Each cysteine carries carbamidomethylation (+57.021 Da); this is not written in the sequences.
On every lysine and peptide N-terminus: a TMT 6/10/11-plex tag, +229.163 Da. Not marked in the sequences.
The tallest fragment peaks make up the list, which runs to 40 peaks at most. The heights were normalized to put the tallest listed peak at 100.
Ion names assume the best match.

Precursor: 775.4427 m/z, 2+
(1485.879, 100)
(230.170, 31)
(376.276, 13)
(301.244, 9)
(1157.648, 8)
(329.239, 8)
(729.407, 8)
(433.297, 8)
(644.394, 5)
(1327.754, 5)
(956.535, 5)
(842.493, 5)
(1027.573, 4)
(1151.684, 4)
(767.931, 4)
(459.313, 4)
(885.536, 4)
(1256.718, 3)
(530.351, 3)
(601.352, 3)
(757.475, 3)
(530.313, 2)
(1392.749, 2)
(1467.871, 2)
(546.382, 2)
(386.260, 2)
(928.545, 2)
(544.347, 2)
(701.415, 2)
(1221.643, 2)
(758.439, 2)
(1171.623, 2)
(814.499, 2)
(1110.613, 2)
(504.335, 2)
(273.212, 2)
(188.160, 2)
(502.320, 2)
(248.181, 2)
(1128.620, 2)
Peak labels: 376.28 y_1 +K | 1221.64 y_10 | 329.24 b_1 +V | 386.26 b_2 +G | 530.31 b_4 +GS | 601.35 b_5 +A | 729.41 b_6 +Q | 842.49 b_7 +I | 956.54 b_8 +N | 1027.57 b_9 +A | 459.31 y_2-CH4SO | 530.35 y_3-CH4SO | 644.39 y_4-CH4SO | 757.48 y_5-CH4SO | 885.54 y_6-CH4SO | 1157.65 y_10-CH4SO | 1110.61 b_10-CH4SO | 301.24 a_1 | 502.32 a_4 | 701.42 a_6 | 814.50 a_7 | 928.55 a_8 | 230.17 tag ion
Peptide call: VGGSAQINAM(+15.99)K - very strong, 99%
PTMs: oxidation on M10
Explained intensity: 47%
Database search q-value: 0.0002
Protein's organism: Staphylococcus aureus
Neutral mass: 1548.871 Da
Order not fixed by the main ion series: G3-S4

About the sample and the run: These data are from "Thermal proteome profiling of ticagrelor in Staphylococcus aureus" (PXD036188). The sample material stems from Staphylococcus aureus. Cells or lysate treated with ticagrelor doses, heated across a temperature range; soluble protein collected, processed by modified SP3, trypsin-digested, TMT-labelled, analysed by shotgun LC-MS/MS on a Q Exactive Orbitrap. Recorded for this sample: tmt mix: ticagrelor doses and temperatures (2D thermal proteome profiling). Digestion was done with trypsin. Instrument | Q Exactive.